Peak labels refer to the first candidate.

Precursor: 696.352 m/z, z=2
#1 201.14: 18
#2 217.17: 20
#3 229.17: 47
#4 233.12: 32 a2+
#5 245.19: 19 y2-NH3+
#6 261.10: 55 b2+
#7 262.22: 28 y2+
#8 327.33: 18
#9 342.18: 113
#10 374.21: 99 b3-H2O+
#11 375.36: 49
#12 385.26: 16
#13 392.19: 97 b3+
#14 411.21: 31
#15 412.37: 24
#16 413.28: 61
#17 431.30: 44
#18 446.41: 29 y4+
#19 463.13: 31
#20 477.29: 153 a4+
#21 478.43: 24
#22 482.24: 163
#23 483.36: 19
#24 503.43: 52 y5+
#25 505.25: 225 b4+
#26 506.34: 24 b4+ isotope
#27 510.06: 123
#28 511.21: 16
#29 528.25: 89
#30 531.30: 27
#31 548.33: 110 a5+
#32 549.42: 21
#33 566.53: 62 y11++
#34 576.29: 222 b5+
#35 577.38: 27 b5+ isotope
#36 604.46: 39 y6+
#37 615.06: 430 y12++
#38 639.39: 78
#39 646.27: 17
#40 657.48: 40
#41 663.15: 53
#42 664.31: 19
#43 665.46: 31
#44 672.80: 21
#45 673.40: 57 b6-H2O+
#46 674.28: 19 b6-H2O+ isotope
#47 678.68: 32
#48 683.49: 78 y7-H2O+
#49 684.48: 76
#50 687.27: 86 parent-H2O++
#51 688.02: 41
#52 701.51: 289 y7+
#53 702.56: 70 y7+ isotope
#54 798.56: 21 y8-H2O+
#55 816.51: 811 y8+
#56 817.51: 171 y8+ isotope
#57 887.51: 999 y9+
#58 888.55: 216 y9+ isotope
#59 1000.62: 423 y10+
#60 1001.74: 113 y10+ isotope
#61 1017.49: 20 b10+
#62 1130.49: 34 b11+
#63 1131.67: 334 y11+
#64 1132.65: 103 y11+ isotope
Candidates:
1. YPMLADPTGALSR - almost certain
Mods: none
Share of listed intensity explained: 80%
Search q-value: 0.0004
Source protein: Alkyl hydroperoxide reductase C (ahpC, A0A6I0SCN1)
Residues: 95-107
Stretches of unproven order: S12-R13

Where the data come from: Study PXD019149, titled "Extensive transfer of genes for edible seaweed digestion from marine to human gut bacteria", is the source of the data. This sample is of Bacteroides thetaiotaomicron origin. Sample conditions: strain: 3731. Peptides were produced with trypsin as the protease. MS/MS on LTQ Orbitrap Classic, fragmentation by CID. Fragments were measured at unit resolution, so match them within 0.5 m/z.